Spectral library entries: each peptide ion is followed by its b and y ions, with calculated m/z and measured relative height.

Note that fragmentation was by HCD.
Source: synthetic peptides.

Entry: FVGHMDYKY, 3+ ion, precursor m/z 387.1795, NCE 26
182.081	290	y1
221.116	30	b4 2+
247.144	100	b2
310.176	160	y2
428.687	300	y6 2+
441.224	30	b4
457.197	999	y7 2+
473.239	240	y3
506.731	789	y8 2+
572.265	10	b5
588.266	120	y4
687.292	30	b6
719.307	230	y5
856.366	20	y6
913.387	40	y7

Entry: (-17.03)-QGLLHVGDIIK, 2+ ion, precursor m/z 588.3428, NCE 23
260.197	290	y2
282.145	40	b3
373.281	509	y3
391.232	999	y7 2+
395.229	40	b4
447.774	260	y8 2+
488.308	50	y4
532.288	919	b5
545.329	919	y5
631.356	629	b6
644.398	879	y6
688.378	60	b7
781.457	529	y7
803.405	559	b8
916.489	579	b9
1029.573	679	b10

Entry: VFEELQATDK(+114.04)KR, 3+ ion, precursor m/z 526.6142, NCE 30
175.119	30	y1
247.144	120	b2
376.187	10	b3
416.735	30	y6 2+
480.765	70	y7 2+
537.307	200	y8 2+
545.352	70	y3
601.828	270	y9 2+
660.379	50	y4
666.349	999	y10 2+
739.884	699	y11 2+
761.426	120	y5
832.464	180	y6
960.522	90	y7
1073.606	30	y8
1202.649	10	y9

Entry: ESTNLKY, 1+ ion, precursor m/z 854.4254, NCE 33
217.082	160	b2
310.176	999	y2
318.130	140	b3
423.260	220	y3
432.173	729	b4
537.303	140	y4
545.257	639	b5
673.352	60	b6
725.383	80	y6

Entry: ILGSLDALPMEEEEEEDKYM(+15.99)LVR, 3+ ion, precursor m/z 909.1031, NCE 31
175.119	189	y1
227.175	378	b2
274.187	54	y2
284.197	162	b3
371.229	95	b4
387.271	54	y3
413.236	40	y6 2+
534.307	67	y4
670.377	67	b7
697.370	54	y5
825.465	67	y6
857.877	95	y13 2+
923.398	95	y14 2+
971.924	999	y15 2+
1028.466	108	y16 2+
1063.985	40	y17 2+
1069.535	40	y8
1121.498	81	y18 2+
1198.577	54	y9
1250.067	67	y21 2+
1327.620	81	y10
1585.705	54	y12
1942.841	122	y15

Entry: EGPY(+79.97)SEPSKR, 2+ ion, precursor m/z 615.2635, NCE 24
175.119	120	y1
303.214	20	y2
487.299	490	y4
522.232	999	y8 2+
527.154	40	b4
550.742	410	y9 2+
614.186	20	b5
616.341	100	y5
703.373	130	y6
743.228	90	b6
946.403	40	y7
1055.408	40	b9

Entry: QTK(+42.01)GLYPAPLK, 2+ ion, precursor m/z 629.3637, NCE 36
147.113	320	y1
230.114	20	b2
260.197	140	y2
357.250	999	y3
400.219	20	b3
428.287	130	y4
525.340	609	y5
570.325	10	b5
688.403	320	y6
733.388	10	b6
801.487	60	y7
858.508	370	y8
1028.614	110	y9
1111.615	10	b10

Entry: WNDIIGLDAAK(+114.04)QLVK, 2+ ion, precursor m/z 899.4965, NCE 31
147.113	60	y1
246.181	50	y2
301.130	140	b2
359.265	40	y3
416.156	619	b3
487.324	90	y4
529.241	310	b4
635.380	20	y11 2+
642.325	80	b5
699.346	40	b6
729.462	80	y5
749.435	30	y13 2+
800.499	100	y6
812.430	30	b7
871.536	180	y7
927.457	20	b8
986.563	320	y8
1099.647	160	y9
1156.668	999	y10
1269.753	519	y11
1382.837	80	y12
1497.864	80	y13
1611.906	20	y14

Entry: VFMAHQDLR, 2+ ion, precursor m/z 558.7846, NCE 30
175.119	100	y1
247.144	480	b2
288.203	999	y2
334.677	210	y5 2+
370.196	160	y6 2+
378.185	120	b3
403.230	60	y3
435.716	300	y7 2+
449.222	30	b4
509.250	440	y8 2+
531.289	200	y4
586.281	60	b5
668.347	420	y5
714.339	30	b6
739.385	490	y6
829.366	300	b7
870.425	649	y7
1017.493	100	y8

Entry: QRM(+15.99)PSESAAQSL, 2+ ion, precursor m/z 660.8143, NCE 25
132.102	90	y1
219.134	559	y2
285.167	70	b2
347.193	340	y3
416.685	40	b7 2+
418.230	120	y4
432.202	180	b3
452.203	310	b8 2+
487.722	549	b9 2+
489.267	30	y5
551.751	999	b10 2+
576.299	70	y6
595.267	919	b11 2+
616.287	80	b5
705.341	40	y7
745.330	240	b6
832.362	150	b7
889.426	100	y9
903.399	529	b8
974.436	939	b9
1036.462	40	y10
1102.495	559	b10
1189.527	30	b11

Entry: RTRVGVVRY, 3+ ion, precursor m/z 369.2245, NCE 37
182.081	165	y1
207.632	428	b3 2+
257.166	198	b4 2+
258.156	329	b2
285.677	252	b5 2+
335.211	428	b6 2+
338.182	252	y2
384.746	362	b7 2+
414.257	44	b3
424.759	55	y7 2+
437.251	680	y3
475.283	285	y8 2+
513.326	132	b4
536.319	362	y4
570.347	44	b5
593.341	999	y5
669.415	121	b6
692.409	329	y6
768.484	66	b7

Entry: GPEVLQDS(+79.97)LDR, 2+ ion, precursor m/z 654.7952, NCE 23
155.081	100	b2
175.119	90	y1
284.124	500	b3
290.146	80	y2
383.193	410	b4
403.230	50	y3
496.277	330	b5
570.228	100	y4
577.758	30	y9 2+
624.335	160	b6
626.284	140	y10 2+
685.255	250	y5
739.362	70	b7
813.314	220	y6
926.398	999	y7
1025.466	340	y8
1134.471	60	b10
1154.509	90	y9

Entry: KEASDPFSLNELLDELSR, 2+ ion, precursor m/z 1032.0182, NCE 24
175.119	30	y1
262.151	30	y2
329.182	40	b3
375.235	50	y3
416.214	30	b4
504.278	170	y4
531.241	999	b5
619.305	70	y5
732.389	50	y6
766.901	70	y13 2+
775.362	60	b7
845.473	40	y7
862.394	30	b8
903.449	40	y16 2+
967.971	110	y17 2+
974.515	30	y8
975.478	70	b9
1088.558	80	y9
1201.642	20	y10
1218.564	20	b11
1288.674	40	y11
1532.796	50	y13